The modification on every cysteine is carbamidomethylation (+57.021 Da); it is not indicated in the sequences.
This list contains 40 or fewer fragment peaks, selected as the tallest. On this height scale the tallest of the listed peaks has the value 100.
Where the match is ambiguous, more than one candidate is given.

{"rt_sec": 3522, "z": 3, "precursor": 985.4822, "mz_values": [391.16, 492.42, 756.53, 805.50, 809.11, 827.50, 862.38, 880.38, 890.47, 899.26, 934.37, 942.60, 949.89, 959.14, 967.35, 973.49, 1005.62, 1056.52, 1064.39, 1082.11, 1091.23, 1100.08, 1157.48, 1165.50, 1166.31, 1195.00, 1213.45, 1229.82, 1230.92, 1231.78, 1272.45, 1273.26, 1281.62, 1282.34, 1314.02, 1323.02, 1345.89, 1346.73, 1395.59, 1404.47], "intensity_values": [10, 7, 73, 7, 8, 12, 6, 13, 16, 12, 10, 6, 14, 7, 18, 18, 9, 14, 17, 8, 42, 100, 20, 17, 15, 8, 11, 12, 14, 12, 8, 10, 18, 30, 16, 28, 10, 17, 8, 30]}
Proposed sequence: TVQAGKPDTFLEFYTVTNDAPYWYK
Probability: 0.90
Runners-up: none
Mods: none
Bond coverage: 8 of 24
Observed mass: 2953.425 Da
Assigned peaks:
b20++: 1100.08
y5: 756.53
b20-H2O++: 1091.23
b23++: 1323.02
y9: 1157.48
b19++: 1064.39
y22++: 1314.02
b17++: 949.89
y8: 1056.52
b9-H2O: 880.38
y6: 827.50
y14++: 899.26
y7: 942.60

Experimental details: Biological source: Verticillium longisporum. The study compares the secreted proteins (exoproteome) of the vascular plant pathogen Verticillium longisporum grown in different media, including non-plant media, pectin-rich simulated xylem medium and xylem sap extracted from Brassica napus. Pre-grown mycelium was shifted into each medium for four days, and supernatant proteins were analysed by gel-based label-free LC-MS/MS. The sample was digested using trypsin. Run on LTQ Orbitrap Velos, fragmented with CID. Fragment tolerance: 0.5 m/z.